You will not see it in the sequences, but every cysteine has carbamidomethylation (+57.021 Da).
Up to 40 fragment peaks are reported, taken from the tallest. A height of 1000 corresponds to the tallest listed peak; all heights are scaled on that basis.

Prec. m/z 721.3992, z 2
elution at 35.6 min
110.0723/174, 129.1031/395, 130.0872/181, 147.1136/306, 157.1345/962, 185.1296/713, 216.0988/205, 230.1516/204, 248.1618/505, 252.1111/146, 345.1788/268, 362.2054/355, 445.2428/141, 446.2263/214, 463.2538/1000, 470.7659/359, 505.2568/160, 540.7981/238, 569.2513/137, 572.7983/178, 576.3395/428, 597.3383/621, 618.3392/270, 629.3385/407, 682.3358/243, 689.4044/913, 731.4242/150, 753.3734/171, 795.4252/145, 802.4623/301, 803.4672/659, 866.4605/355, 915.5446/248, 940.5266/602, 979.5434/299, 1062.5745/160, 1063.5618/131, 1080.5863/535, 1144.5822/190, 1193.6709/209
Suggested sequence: AILGM(+15.99)HNLITNTK, very high, 99%
Theoretical neutral mass: 1440.7759 Da
Precursor error: +5.5 ppm
Cleavages seen: 10 of 12
From protein: Tropomodulin-3 (TMOD3, Q9NYL9)
Neutral mass: 1440.784 Da
Order not shown by the fragments: A1-I2, G4-M5
Peak assignments:
immonium H	110.07
y1-H2O	129.10
y1-NH3	130.09
y1	147.11
a2	157.13
b2	185.13
internal TN	216.10
y2-H2O	230.15
y2	248.16
internal HN	252.11
y3-NH3	345.18
y3	362.21
y4-H2O	445.24
y4-NH3	446.23
y4	463.25
y8++	470.77
b10++	540.80
y10++	572.80
y5	576.34
y11-CH4SO++	597.34
y11++	629.34
prec-CH4SO++	689.40
b7	753.37
b8-CH4SO	802.46
y7	803.47
b8	866.46
b9-CH4SO	915.54
y8	940.53
b9	979.54
b10-H2O	1062.57
b10-NH3	1063.56
b10	1080.59
y10	1144.58
y11-CH4SO	1193.67

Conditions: The sample originates from Homo sapiens. Fragmented by HCD.